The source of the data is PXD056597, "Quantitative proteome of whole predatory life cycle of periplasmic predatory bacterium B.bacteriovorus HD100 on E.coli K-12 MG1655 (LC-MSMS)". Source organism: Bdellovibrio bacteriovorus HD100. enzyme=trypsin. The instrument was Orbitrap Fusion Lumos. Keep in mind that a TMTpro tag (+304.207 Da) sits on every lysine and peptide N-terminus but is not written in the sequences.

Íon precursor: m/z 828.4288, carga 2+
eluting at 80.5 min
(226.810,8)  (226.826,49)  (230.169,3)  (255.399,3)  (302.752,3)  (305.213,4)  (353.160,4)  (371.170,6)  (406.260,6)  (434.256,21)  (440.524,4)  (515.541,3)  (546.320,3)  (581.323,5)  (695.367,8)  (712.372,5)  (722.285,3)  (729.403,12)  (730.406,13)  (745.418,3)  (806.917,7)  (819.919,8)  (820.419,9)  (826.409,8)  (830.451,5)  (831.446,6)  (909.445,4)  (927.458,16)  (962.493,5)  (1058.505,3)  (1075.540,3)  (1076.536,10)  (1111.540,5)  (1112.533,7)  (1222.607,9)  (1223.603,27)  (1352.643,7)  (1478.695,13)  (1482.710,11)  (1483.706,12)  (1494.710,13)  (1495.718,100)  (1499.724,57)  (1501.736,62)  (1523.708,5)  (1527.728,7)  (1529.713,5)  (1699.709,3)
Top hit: EFNMTPSWLAR
Match confidence: secure
PTMs: only the fixed ones
Elemental formula: C69[13C]7H115N17[15N]2O20S
Calculated monoisotopic mass: 1654.8462 Da
Matched intensity: 24%
Backbone bonds with an ion: 6 of 10
Protein's organism: Bdellovibrio bacteriovorus
Order taken from the database: P6-S7, W8-R11
Annotated peaks:
729.403 → y6
830.451 → y7
1075.540 → y9
1222.607 → y10
434.256 → b1
581.323 → b2
695.367 → b3
826.409 → b4
927.458 → b5
1111.540 → b7
712.372 → y6-NH3
1058.505 → y9-NH3
909.445 → b5-H2O
406.260 → a1
819.919 → precursor-NH3²⁺
353.160 → internal PSW-H2O
371.170 → internal PSW
305.213 → cleaved tag
820.419 → precursor-NH3²⁺ 13C